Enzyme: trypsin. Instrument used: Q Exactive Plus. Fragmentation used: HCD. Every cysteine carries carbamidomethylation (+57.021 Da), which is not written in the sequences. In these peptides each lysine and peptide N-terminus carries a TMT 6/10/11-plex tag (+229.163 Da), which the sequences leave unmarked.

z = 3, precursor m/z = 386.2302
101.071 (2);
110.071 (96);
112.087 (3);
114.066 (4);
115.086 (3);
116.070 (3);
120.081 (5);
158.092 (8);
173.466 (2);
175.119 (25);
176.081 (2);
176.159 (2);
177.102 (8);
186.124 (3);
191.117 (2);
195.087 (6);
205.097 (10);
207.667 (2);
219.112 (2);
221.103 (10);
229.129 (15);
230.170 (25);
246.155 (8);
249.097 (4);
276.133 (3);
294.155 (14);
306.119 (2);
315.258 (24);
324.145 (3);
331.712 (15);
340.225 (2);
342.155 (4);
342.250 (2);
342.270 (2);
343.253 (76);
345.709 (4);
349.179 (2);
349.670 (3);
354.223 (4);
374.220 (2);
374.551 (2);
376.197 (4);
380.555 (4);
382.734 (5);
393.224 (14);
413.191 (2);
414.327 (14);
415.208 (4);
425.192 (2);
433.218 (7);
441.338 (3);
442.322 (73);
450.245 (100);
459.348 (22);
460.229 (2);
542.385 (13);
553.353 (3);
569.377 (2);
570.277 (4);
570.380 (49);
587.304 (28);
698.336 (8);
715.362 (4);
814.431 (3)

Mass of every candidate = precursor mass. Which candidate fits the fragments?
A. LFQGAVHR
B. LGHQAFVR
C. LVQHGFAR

C, that is, LVQHGFAR.

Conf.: near certain
Identified fragments:
101.071 → imm. Q
110.071 → imm. H
112.087 → imm. R-NH3
120.081 → imm. F
158.092 → y1-NH3+
175.119 → y1+
177.102 → internal GF-CO
191.117 → internal FA-CO
195.087 → internal HG
205.097 → internal GF
219.112 → internal FA
229.129 → y2-NH3+
230.170 → cleaved tag
246.155 → y2+
276.133 → internal GFA
294.155 → y5++
315.258 → a1+
342.155 → internal HGF
343.253 → b1+
345.709 → b4-NH3++
349.670 → y6-NH3++
354.223 → b4++
374.220 → b5-NH3++
376.197 → y3-NH3+
380.555 → prec-NH3+++
382.734 → b5++
393.224 → y3+
413.191 → internal HGFA
414.327 → a2+
433.218 → y4-NH3+
442.322 → b2+
450.245 → y4+
542.385 → a3+
553.353 → b3-NH3+
570.277 → y5-NH3+
570.380 → b3+
587.304 → y5+
698.336 → y6-NH3+
715.362 → y6+
814.431 → y7+